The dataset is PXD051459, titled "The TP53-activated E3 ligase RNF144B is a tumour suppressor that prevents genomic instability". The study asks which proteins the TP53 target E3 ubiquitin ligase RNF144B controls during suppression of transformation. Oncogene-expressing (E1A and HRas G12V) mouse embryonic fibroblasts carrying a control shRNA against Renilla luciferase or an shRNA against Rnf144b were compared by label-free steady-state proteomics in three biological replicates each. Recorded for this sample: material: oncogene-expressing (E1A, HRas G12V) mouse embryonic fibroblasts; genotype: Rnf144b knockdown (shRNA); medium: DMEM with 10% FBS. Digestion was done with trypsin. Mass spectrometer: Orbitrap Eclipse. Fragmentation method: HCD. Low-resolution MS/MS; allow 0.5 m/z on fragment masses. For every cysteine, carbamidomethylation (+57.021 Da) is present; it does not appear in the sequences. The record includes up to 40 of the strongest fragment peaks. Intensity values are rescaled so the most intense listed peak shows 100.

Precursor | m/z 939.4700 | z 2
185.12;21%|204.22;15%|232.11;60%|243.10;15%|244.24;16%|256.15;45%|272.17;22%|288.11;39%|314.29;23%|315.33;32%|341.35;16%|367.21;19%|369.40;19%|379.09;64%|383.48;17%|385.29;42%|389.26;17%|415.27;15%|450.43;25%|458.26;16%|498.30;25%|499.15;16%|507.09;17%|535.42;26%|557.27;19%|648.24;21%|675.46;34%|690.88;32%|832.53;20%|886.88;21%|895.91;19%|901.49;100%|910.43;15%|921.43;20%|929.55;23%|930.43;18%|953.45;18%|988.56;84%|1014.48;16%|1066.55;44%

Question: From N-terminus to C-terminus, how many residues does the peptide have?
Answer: 17 amino acid residues.

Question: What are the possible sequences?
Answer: ACFVGLIESPEGTQELK
Confidence in the match: confident, 99%
Not ruled out: -

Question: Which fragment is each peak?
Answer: a2 at 204.22 | b2 at 232.11 | y2-NH3 at 243.10 | b3 at 379.09 | y3 at 389.26 | b5 at 535.42 | b6 at 648.24 | y6 at 675.46 | y8 at 901.49 | y9 at 988.56

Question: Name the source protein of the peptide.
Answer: Mediator of RNA polymerase II transcription subunit 24 (Med24, Q99K74), residues 288 to 304.

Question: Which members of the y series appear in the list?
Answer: y3, y6, y8 and y9.